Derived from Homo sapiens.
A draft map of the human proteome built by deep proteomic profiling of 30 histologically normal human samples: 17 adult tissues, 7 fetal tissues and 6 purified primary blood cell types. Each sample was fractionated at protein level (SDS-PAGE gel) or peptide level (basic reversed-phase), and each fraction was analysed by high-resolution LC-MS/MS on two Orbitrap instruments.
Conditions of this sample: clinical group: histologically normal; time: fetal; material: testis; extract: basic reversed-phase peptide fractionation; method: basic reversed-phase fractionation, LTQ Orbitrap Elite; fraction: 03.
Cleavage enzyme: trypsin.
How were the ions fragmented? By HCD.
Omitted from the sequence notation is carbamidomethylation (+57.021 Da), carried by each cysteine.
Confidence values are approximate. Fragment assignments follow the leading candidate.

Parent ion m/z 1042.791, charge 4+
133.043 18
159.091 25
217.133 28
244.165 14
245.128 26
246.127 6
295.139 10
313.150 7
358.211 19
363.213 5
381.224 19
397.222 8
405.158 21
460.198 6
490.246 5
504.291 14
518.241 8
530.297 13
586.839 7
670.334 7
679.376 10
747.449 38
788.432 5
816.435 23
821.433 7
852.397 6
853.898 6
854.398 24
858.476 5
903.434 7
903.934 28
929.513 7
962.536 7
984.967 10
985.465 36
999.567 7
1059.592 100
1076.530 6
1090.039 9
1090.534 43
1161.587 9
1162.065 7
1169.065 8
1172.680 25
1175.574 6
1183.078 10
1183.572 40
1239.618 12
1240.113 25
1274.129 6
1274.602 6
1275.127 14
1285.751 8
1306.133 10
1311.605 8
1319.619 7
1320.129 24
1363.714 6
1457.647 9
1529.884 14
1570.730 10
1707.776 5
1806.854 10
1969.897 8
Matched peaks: 133.043 [a1]; 159.091 [W immonium]; 217.133 [PF-CO internal]; 244.165 [y2]; 245.128 [PF internal]; 246.127 [a2]; 295.139 [PSQ-H2O internal]; 313.150 [PSQ internal]; 358.211 [PFI internal]; 363.213 [y3-H2O]; 381.224 [y3]; 397.222 [PIW internal]; 405.158 [CPF internal]; 460.198 [WLC internal]; 504.291 [PGLVH internal]; 518.241 [LCPF internal]; 530.297 [y10²⁺]; 586.839 [y11²⁺]; 670.334 [PIWLC internal]; 747.449 [y7]; 852.397 [b7]; 854.398 [b14²⁺]; 858.476 [y8-NH3]; 903.934 [b15²⁺]; 962.536 [y9]; 985.465 [b16²⁺]; 1059.592 [y10]; 1090.534 [b18²⁺]; 1172.680 [y11]; 1183.572 [b19²⁺]; 1240.113 [b20²⁺]; 1285.751 [y12]; 1311.605 [b21-NH3²⁺]; 1320.129 [b21²⁺]; 1457.647 [b12]; 1529.884 [y14]; 1570.730 [b13]; 1707.776 [b14]; 1806.854 [b15]
Possible identities: {"CLQQ(+0.98)ALHTFQNDIHVYPIWLCPFILPSQPGLVHPK": "50%", "CLQ(+0.98)QALHTFQNDIHVYPIWLCPFILPSQPGLVHPK": "30%", "CLQQALHTFQN(+0.98)DIHVYPIWLCPFILPSQPGLVHPK": "10%", "CLQQALHTFQ(+0.98)NDIHVYPIWLCPFILPSQPGLVHPK": "5%"}
Same sequence; the site is what is uncertain.
Taxon: Homo sapiens